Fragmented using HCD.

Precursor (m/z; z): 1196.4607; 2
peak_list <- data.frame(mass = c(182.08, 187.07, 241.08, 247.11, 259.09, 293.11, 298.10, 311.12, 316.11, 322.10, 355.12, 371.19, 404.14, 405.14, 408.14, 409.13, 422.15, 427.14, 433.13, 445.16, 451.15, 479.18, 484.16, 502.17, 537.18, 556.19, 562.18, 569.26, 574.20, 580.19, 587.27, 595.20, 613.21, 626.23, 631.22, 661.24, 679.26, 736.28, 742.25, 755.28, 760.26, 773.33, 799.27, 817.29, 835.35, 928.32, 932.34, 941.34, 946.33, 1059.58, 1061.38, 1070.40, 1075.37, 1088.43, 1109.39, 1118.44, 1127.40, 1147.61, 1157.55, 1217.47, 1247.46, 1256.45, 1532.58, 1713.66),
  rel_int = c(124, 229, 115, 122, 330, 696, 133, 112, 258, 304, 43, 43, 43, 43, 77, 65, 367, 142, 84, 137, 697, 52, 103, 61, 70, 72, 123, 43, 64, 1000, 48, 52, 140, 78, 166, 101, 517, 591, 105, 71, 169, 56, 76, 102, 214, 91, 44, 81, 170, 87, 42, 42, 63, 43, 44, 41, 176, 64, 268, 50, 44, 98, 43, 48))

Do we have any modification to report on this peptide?
Yes (carbamylation on the N-terminus).

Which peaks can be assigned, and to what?
y1 +Y	182.08
y2 +E	311.12
y5 +EGE	626.23
y6 +E	755.28
y8 +GE	941.34
y10 +GE	1127.40
y11 +E	1256.45
y16	1713.66
b2 +[+43.0058]-DY	322.10
b3 +E	451.15
b4 +E	580.19
b5 +V	679.26
b6 +G	736.28
b7 +V	835.35
y2-H2O	293.11
y3-H2O	422.15
y4-H2O	479.18
y10-H2O	1109.39
b3-H2O	433.13
b4-H2O	562.18
b5-H2O	661.24
EG internal	187.07
EE-H2O internal	241.08
EE internal	259.09
EGE-H2O internal	298.10
EGE internal	316.11
VGVD internal	371.19
EGEE internal	445.16

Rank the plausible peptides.
[+43.0058]-DYEEVGVDSVEGEGEEEGEEY
Assignment confidence: firm

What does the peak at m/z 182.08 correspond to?
You are looking at y1 at m/z 182.08, which corresponds to the last residue (Y), charge 1+.

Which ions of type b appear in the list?
b2, b3, b4, b5, b6 and b7.

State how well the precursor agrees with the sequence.
A theoretical m/z of 1196.4590 puts the error at +1.4 ppm.

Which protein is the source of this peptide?
Tubulin alpha-1A chain (TUBA1A, Q71U36), residues 431 to 451 (other genes whose proteins hold it: 1).